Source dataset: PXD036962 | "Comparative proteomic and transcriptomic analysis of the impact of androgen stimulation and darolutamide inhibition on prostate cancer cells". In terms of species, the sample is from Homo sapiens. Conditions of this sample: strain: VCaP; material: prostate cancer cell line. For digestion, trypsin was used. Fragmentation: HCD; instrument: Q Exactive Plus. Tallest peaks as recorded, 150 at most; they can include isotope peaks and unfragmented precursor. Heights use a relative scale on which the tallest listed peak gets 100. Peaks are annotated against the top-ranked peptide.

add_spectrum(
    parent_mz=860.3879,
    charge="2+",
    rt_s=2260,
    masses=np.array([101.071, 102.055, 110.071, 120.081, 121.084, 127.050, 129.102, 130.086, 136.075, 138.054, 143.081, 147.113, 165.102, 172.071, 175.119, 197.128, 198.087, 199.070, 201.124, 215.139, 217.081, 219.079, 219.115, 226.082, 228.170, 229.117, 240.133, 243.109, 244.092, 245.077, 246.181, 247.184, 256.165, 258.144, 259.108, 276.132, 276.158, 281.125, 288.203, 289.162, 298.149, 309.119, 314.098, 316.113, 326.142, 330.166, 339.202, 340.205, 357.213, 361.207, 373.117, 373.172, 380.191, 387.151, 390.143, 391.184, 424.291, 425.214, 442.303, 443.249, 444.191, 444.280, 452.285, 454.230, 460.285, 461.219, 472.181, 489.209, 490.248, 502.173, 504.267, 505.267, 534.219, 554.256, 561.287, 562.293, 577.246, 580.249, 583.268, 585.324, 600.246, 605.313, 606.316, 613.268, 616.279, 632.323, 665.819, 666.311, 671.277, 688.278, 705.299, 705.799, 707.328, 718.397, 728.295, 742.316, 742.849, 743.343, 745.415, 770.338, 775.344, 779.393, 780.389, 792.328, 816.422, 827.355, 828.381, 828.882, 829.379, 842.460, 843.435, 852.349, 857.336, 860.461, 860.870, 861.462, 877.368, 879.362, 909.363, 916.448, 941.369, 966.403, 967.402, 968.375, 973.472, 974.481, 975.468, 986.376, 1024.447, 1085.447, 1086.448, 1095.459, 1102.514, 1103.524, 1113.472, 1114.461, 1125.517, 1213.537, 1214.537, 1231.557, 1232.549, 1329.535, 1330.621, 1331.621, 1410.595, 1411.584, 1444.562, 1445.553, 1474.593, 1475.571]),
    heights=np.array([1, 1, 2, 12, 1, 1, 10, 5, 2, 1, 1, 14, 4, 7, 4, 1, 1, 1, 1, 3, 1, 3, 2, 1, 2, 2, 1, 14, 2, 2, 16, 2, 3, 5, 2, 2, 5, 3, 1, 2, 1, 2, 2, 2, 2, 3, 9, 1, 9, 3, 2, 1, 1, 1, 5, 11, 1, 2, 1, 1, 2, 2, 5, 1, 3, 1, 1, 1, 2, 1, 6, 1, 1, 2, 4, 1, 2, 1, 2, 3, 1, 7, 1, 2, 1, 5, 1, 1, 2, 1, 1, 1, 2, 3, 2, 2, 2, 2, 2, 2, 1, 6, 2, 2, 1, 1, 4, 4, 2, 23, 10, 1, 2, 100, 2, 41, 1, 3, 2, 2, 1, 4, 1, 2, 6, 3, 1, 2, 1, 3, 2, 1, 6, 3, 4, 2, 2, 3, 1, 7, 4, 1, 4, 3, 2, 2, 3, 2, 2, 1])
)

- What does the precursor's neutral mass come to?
  By the relation M = (m/z − 1.00728) × 2, M is 1718.761 Da.

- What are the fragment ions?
  102.055: imm E | 110.071: imm H | 120.081: imm F | 121.084: imm F iso1 | 129.102: y(1)-H2O | 130.086: y(1)-NH3 | 147.113: y(1) | 172.071: b(2) | 226.082: b(3)-NH3 | 228.170: y(2)-H2O | 243.109: b(3) | 246.181: y(2) | 247.184: y(2) iso1 | 316.113: internal EEG | 326.142: b(4)-CH4SO | 361.207: y(3) | 373.117: b(4)-NH3 | 387.151: internal AAED | 390.143: b(4) | 425.214: b(5)-CH4SO | 461.219: a(5) | 472.181: b(5)-NH3 | 489.209: b(5) | 490.248: y(4) | 554.256: b(6)-CH4SO | 561.287: y(5) | 562.293: y(5) iso1 | 580.249: b(11)++ | 600.246: b(6)-H2O | 616.279: y(11)++ | 632.323: y(6) | 665.819: y(12)++ | 671.277: b(13)-H2O++ | 779.393: y(7) | 780.389: y(7) iso1 | 828.381: precursor-CH4SO++ | 828.882: precursor-CH4SO++ iso1 | 829.379: precursor-CH4SO++ iso2 | 916.448: y(8) | 941.369: b(9) | 973.472: y(9) | 974.481: y(9) iso1 | 1024.447: b(10)-CH4SO | 1102.514: y(10) | 1103.524: y(10) iso1 | 1213.537: y(11)-H2O | 1214.537: y(11)-H2O iso1 | 1231.557: y(11) | 1330.621: y(12) | 1331.621: y(12) iso1 | 1410.595: b(14)-CH4SO | 1474.593: b(14)

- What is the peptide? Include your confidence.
  GNAM[Oxidation]VEEGHFAAEDVK (99%)

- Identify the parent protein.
  Spectrin alpha chain, non-erythrocytic 1 (SPTAN1, Q13813), residues 847 to 862.

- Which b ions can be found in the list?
  b2, b3, b4, b5, b9, b11 and b14.

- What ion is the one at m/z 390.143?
  The signal at m/z 390.143 is annotated b(4): the first 4 residues (GNAM), charge 1+.

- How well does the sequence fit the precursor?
  The error is +2.5 ppm relative to the theoretical m/z of 860.3858.